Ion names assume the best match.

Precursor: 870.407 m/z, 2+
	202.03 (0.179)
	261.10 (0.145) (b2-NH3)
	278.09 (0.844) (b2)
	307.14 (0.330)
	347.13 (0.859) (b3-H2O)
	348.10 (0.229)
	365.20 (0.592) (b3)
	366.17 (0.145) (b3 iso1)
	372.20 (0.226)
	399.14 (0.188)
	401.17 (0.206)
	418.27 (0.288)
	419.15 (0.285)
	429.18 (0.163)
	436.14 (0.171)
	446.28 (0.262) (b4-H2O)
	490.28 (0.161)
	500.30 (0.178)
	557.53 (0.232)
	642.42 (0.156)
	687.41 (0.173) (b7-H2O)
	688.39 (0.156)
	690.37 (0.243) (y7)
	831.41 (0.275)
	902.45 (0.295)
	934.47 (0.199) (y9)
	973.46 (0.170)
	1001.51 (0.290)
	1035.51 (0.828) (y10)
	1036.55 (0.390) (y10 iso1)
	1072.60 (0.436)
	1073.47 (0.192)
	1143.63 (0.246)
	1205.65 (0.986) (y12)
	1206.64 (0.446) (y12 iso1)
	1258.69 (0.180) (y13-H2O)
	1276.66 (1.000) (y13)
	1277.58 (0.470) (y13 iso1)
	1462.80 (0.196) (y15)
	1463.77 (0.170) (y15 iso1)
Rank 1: YNSVAGITDESGNKVAD
Match confidence: very likely
Theoretical neutral mass: 1738.8010 Da | Backbone bonds with an ion: 7 of 16 | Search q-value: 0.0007 | Protein match: SLH domain-containing protein (Ccel_3398, B8I1Q1) | Organism: Ruminiclostridium cellulolyticum | Specificity: one end was not made by the enzyme | Order not fixed by the main ion series: Y1-N2, G6-I7, D9-E10, S11-D17

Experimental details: The digesting enzyme was trypsin. Tandem mass spectra were obtained on LTQ Orbitrap Elite by means of HCD fragmentation. Fragment tolerance: 0.5 m/z.